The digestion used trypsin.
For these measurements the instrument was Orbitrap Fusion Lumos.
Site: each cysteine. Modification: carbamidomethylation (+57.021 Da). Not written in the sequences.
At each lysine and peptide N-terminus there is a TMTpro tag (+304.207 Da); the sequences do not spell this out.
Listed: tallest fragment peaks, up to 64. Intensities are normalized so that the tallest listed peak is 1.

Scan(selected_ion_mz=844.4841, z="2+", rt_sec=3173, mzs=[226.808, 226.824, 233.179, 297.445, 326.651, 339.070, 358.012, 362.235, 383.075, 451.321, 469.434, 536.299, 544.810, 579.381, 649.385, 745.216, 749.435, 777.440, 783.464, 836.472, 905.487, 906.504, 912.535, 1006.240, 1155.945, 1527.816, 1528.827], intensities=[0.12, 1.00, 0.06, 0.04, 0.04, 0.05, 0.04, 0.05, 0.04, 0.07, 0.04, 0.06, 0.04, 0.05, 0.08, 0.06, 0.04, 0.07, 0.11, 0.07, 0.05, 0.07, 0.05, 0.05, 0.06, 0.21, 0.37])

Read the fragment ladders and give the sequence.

From precursor m/z 844.4841 and charge 2+, the neutral mass comes to 1686.954 Da.

In the y series, reading runs from the C-terminus and begins at water plus a proton (19.018):
y1 451.321: +432.303 = K(+304.21)
y2 579.381: +128.060 = Q
y4 783.464: +204.083 = tentatively F + G, order unknown
From the last y ion to the intact peptide (MH+): 904.50 = an unread stretch

With a proton (1.007) as the starting point, the b ladder from the N-terminus reads:
b1 362.235: +361.228 = G with the terminal +304.21
b3 536.299: +174.064 = tentatively S + S
b4 649.385: +113.086 = L/I
b5 777.440: +128.055 = Q
b6 905.487: +128.047 = Q

That gives G[174.064]LQQ[204.083]QK; these steps do not settle the rest. Mass does not tell L from I, so L stands for either.

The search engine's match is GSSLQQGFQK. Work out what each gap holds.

174.064: SS, 174.064 by calculation
204.083: GF, 204.090 by calculation
Its calculated mass is 1686.955 Da, and the precursor gives 1686.954.

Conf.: 99%
Fragment ions:
ion	m/z
y4+	783.464
b4+	649.385
b5+	777.440
y1+	451.321
b3+	536.299
b6+	905.487
b1+	362.235
y2+	579.381